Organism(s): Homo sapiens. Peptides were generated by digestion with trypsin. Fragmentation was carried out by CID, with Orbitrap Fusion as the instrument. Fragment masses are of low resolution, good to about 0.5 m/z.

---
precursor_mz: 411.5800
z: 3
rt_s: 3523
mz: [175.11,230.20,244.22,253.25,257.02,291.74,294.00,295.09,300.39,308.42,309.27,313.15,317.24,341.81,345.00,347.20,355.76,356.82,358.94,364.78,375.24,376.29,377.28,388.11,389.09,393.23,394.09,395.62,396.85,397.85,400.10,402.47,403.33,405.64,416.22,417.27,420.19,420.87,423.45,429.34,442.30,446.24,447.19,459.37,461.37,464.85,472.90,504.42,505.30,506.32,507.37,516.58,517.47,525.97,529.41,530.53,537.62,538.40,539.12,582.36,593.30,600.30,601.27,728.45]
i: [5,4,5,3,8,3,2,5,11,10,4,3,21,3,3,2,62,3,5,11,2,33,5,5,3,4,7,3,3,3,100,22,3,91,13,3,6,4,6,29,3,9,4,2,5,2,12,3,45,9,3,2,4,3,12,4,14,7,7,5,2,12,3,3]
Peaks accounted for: 376.29 = y1; 505.30 = y2; 416.22 = b2; 600.30 = b4; 728.45 = b5; 364.78 = b5 2+; 429.34 = b6 2+; 355.76 = b5-H2O 2+; 317.24 = b1 or y3 2+; 405.64 = parent-H2O 3+; 377.28 = y1 isotope; 417.27 = b2 isotope; 506.32 = y2 isotope; 601.27 = b4 isotope
Call: [TMT6plex]-SVPSQEK[TMT6plex] - 0.95
Mods: a TMT 6/10/11-plex tag on the N-terminus and a TMT 6/10/11-plex tag on K7
Molecular formula: C48[13C]8H95N11[15N]2O17
Theoretical neutral mass: 1231.7178 Da
Cleavages seen: 4 of 6
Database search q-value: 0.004
From protein: Sodium bicarbonate cotransporter 3 (SLC4A7, Q9Y6M7)
Organism: Homo sapiens
Measured neutral mass: 1231.718 Da
Residues whose order the peaks leave open: S1-V2, P3-S4